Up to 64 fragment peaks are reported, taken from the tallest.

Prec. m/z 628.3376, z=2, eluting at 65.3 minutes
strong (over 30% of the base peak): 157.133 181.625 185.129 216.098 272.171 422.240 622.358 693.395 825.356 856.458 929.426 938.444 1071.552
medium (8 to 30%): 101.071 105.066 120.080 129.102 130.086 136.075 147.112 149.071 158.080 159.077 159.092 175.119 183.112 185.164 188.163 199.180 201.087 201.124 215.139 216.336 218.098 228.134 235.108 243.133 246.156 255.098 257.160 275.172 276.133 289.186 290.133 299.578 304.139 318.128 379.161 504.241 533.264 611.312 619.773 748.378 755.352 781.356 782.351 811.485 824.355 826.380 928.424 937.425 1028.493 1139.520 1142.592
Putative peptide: IASQYASIFQK
ID confidence: 99%
Other contenders: none in contention
Elemental formula: C58H90N14O17; Monoisotopic mass: 1254.6608 Da; Precursor error: -0.2 ppm; Intensity explained: 40%; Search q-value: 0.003
Explained peaks:
ion	m/z
y1	147.112
y2	275.172
y3	422.240
y5	622.358
y6	693.395
y7	856.458
y9	1071.552
y10	1142.592
b2	185.129
y1-H2O	129.102
y1-NH3	130.086
y2-H2O	257.160
a2	157.133
int SQY	379.161
immonium Q	101.071
immonium F	120.080
immonium Y	136.075

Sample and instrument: The origin of the sample is Arabidopsis thaliana. Sample conditions: genotype: DCS3 overexpression (HA tag); treatment: immunoprecipitation bait DCS3 (HA tag). The peptides come from proteins digested with trypsin. Mass spectrometer Orbitrap Fusion, fragmentation HCD.